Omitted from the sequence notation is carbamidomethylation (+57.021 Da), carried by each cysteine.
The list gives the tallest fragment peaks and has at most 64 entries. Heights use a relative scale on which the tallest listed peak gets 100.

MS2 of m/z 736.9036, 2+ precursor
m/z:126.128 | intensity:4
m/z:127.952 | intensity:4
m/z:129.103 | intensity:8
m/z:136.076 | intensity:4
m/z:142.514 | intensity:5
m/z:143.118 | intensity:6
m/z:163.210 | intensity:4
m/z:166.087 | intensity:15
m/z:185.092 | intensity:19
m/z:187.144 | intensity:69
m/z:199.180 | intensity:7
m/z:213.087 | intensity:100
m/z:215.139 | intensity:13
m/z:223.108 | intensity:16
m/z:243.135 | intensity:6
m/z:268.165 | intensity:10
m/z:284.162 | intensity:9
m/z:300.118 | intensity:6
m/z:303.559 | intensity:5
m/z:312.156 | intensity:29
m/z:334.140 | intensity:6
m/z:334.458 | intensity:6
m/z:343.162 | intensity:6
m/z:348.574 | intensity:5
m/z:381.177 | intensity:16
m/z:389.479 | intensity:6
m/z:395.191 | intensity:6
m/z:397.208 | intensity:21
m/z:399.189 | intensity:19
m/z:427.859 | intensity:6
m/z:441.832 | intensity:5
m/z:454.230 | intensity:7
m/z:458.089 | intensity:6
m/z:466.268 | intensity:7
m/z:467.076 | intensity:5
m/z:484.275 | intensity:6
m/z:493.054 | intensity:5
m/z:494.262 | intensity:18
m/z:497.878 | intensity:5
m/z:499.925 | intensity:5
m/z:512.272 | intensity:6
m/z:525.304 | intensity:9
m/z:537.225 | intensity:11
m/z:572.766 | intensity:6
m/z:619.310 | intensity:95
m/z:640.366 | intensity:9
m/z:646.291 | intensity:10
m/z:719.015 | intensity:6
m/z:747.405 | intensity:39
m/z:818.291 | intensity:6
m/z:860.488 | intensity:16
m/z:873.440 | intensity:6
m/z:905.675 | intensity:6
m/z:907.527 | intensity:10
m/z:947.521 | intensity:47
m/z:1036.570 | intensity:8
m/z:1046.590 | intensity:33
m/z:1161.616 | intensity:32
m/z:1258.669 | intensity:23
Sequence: TIPDVSIKPGLEGF (very strong, 99%)
Calculated mass: 1471.7922 Da
Precursor mass error: +0.3 ppm
Share of listed intensity explained: 71%
Bonds covered: 9 of 13
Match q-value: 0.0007
Source protein: DNA replication licensing factor mcm-5 (mcm-5, Q21902)
Protein's organism: Caenorhabditis elegans
Neutral mass: 1471.793 Da
Fragment ions:
m/z:126.128 | intensity:4 | ion:?
m/z:127.952 | intensity:4 | ion:?
m/z:129.103 | intensity:8 | ion:?
m/z:136.076 | intensity:4 | ion:?
m/z:142.514 | intensity:5 | ion:?
m/z:143.118 | intensity:6 | ion:?
m/z:163.210 | intensity:4 | ion:?
m/z:166.087 | intensity:15 | ion:y1
m/z:185.092 | intensity:19 | ion:internal PD-CO
m/z:187.144 | intensity:69 | ion:a2
m/z:199.180 | intensity:7 | ion:?
m/z:213.087 | intensity:100 | ion:internal PD
m/z:215.139 | intensity:13 | ion:b2
m/z:223.108 | intensity:16 | ion:y2
m/z:243.135 | intensity:6 | ion:internal LE
m/z:268.165 | intensity:10 | ion:internal PGL
m/z:284.162 | intensity:9 | ion:?
m/z:300.118 | intensity:6 | ion:?
m/z:303.559 | intensity:5 | ion:?
m/z:312.156 | intensity:29 | ion:internal PDV
m/z:334.140 | intensity:6 | ion:y3-H2O
m/z:334.458 | intensity:6 | ion:?
m/z:343.162 | intensity:6 | ion:?
m/z:348.574 | intensity:5 | ion:?
m/z:381.177 | intensity:16 | ion:?
m/z:389.479 | intensity:6 | ion:?
m/z:395.191 | intensity:6 | ion:?
m/z:397.208 | intensity:21 | ion:internal PGLE
m/z:399.189 | intensity:19 | ion:internal PDVS
m/z:427.859 | intensity:6 | ion:?
m/z:441.832 | intensity:5 | ion:?
m/z:454.230 | intensity:7 | ion:internal PGLEG
m/z:458.089 | intensity:6 | ion:?
m/z:466.268 | intensity:7 | ion:?
m/z:467.076 | intensity:5 | ion:?
m/z:484.275 | intensity:6 | ion:?
m/z:493.054 | intensity:5 | ion:?
m/z:494.262 | intensity:18 | ion:?
m/z:497.878 | intensity:5 | ion:?
m/z:499.925 | intensity:5 | ion:?
m/z:512.272 | intensity:6 | ion:internal PDVSI
m/z:525.304 | intensity:9 | ion:?
m/z:537.225 | intensity:11 | ion:?
m/z:572.766 | intensity:6 | ion:?
m/z:619.310 | intensity:95 | ion:y6
m/z:640.366 | intensity:9 | ion:internal PDVSIK
m/z:646.291 | intensity:10 | ion:?
m/z:719.015 | intensity:6 | ion:?
m/z:747.405 | intensity:39 | ion:y7
m/z:818.291 | intensity:6 | ion:?
m/z:860.488 | intensity:16 | ion:y8
m/z:873.440 | intensity:6 | ion:?
m/z:905.675 | intensity:6 | ion:?
m/z:907.527 | intensity:10 | ion:?
m/z:947.521 | intensity:47 | ion:y9
m/z:1036.570 | intensity:8 | ion:?
m/z:1046.590 | intensity:33 | ion:y10
m/z:1161.616 | intensity:32 | ion:y11
m/z:1258.669 | intensity:23 | ion:y12

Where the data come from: Taxon: Caenorhabditis elegans. Sample details: strain: syp-4::ha(ie29); gfp::cosa-1(meIs8); genotype: HA-tagged SYP-4, GFP-tagged COSA-1; material: meiotic nuclei from germline; time: young adult (48 hours after L1); medium: peptone-enriched nematode growth medium with E. coli OP50; treatment: bait: anti-HA antibody (SYP-4::HA); extract: anti-HA immunoprecipitation, in-gel digestion. Protein cleavage by chymotrypsin.